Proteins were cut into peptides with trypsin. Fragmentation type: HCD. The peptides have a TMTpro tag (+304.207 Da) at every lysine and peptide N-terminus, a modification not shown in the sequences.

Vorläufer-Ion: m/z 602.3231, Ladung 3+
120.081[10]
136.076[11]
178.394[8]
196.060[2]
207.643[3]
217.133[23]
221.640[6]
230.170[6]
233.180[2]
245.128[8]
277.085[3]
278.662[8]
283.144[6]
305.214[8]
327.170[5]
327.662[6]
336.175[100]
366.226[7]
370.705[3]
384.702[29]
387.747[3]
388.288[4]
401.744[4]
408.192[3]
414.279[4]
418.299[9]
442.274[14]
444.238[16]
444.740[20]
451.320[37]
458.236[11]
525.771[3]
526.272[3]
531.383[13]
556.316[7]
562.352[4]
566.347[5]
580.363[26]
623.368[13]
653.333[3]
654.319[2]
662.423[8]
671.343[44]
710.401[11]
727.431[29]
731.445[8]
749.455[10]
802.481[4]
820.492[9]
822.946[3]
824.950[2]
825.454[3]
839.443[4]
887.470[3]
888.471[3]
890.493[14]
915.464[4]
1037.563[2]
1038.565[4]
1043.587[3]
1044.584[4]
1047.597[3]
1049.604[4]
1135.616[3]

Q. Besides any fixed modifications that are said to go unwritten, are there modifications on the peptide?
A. Modifications to report: none.

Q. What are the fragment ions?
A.
y1 +K 451.32
y2 +E 580.36
y3 +F 727.43
y4 +Y 890.49
y5 +F 1037.56
b1 +H 442.27
b1++ 221.64
b2 +N 556.32
b2++ 278.66
b3 +D 671.34
b3++ 336.18
b4++ +P 384.70
b5 +F 915.46
b5++ 458.24
y2-H2O 562.35
y3-NH3 710.40
b3-H2O 653.33
b3-NH3 654.32
b3-H2O++ 327.17
b3-NH3++ 327.66
a1 414.28
a5 887.47
internal PF-CO 217.13
internal PF 245.13
internal PFY 408.19
imm(F) 120.08
imm(Y) 136.08
cleaved tag 305.21
a5 isotope 888.47

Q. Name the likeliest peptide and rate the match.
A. HNDPFYFEK
Estimated confidence: confident, 99%
Close rivals: none

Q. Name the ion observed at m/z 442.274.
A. The signal at m/z 442.274 corresponds to b1, namely the first residue (H), charge 1+.